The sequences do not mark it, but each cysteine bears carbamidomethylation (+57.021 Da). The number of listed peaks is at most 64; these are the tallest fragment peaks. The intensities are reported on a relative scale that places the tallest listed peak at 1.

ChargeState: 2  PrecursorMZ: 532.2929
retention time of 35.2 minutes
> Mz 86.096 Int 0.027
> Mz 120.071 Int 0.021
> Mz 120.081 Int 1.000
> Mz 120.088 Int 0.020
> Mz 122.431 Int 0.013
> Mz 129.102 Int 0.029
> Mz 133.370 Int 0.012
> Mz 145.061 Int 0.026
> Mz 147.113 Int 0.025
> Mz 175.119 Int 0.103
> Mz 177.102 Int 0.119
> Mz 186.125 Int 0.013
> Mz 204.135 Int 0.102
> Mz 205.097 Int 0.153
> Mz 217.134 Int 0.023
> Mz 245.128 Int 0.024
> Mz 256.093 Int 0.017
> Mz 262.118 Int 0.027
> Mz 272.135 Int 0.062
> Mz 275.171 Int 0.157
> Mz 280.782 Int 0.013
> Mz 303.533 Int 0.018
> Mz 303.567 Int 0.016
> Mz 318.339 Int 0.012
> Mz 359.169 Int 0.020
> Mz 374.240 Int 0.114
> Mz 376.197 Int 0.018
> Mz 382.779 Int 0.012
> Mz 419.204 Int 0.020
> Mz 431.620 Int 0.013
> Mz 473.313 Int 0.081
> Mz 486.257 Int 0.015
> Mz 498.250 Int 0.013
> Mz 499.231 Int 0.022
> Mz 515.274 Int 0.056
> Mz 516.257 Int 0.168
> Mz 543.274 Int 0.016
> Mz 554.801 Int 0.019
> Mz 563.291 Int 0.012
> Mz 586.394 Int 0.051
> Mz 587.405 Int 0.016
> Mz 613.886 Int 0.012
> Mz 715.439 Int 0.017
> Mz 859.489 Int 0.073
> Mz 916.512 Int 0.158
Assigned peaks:
immonium L/I 86.096
immonium F 120.081
y1-H2O 129.102
int GS 145.061
y1 147.113
a2 177.102
y2-H2O 186.125
y2 204.135
b2 205.097
b3 262.118
y3 275.171
y4 374.240
y5 473.313
y6 586.394
y7 715.439
y9 859.489
y10 916.512
Call: FGGSEIVVAGK
Match confidence: high, 99%
Modified residues: none
Elemental formula: C48H78N12O15
Precursor mass error: +0.3 ppm
Share of listed intensity explained: 73%
Cleavages seen: 10 of 10
Protein match: Inter-alpha-trypsin inhibitor heavy chain H2 (ITIH2, P19823)
Location: 522-532
Observed mass: 1062.571 Da
Cleavage: one end was not made by the enzyme

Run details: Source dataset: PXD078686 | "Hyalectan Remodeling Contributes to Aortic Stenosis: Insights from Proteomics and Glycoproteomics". Material from Homo sapiens was analysed. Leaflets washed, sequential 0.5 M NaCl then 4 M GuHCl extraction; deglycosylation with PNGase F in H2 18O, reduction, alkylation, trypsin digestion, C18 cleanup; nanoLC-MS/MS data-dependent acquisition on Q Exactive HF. Conditions of this sample: material: aortic valve leaflet; extract: 4 M guanidine hydrochloride extract (core matrisome), deglycosylated. Enzyme: trypsin. Mass spectrometer: Q Exactive HF. Fragmentation method: HCD.